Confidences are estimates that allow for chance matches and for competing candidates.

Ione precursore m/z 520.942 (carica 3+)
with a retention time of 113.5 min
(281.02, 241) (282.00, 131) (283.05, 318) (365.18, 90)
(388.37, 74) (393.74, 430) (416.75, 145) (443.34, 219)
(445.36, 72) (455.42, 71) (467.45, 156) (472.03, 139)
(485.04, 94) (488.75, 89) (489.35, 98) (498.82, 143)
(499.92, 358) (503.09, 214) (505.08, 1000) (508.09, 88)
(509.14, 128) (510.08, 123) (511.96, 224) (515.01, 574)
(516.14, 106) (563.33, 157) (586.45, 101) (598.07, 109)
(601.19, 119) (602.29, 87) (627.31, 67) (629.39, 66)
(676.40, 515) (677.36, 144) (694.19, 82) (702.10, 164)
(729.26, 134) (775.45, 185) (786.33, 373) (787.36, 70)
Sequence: [+229.1629]-YGLLVGGAEC[+57.0215]HR
Est. probability: 0.99
PTMs: a TMT 6/10/11-plex tag on the N-terminus and carbamidomethylation on C10; Elemental formula: C65[13C]4H110N19[15N]O19S; Calculated mass: 1559.8081 Da; Bonds covered: 6 of 11; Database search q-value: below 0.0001; Source protein: Nicotinate-nucleotide pyrophosphorylase [carboxylating] (Qprt, Q5I0M2); Species: Rattus norvegicus; Precursor neutral mass: 1559.804 Da; Residues whose order the peaks leave open: Y1-L3, E9-R12
Annotated peaks: y(4) 601.19, y(6) 729.26, y(7) 786.33, y(7)^2 393.74, y(8)^2 443.34, y(9)^2 499.92, b(3) 563.33, b(4) 676.40, b(5) 775.45, b(5)^2 388.37, b(6)^2 416.75, b(7)^2 445.36, a(1) or y(6)^2 365.18, y(3) or b(8)-H2O^2 472.03, p-H2O^3 515.01, b(4) isotope 677.36, y(7) isotope 787.36

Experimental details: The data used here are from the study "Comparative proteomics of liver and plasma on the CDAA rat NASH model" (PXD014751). Sample organism: Rattus norvegicus. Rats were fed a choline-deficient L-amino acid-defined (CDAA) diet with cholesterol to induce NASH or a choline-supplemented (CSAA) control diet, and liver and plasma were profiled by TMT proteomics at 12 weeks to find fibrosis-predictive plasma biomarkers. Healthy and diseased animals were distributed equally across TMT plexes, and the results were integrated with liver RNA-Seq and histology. Experimental condition: strain: Han Wistar (RjHan:WI); time: 12 weeks on diet; diet: CDAA and CSAA animals mixed in one TMT plex. Digestion of the proteins employed trypsin. Fragment spectra were generated by CID and measured on Orbitrap Fusion Lumos. Fragment tolerance: 0.5 m/z.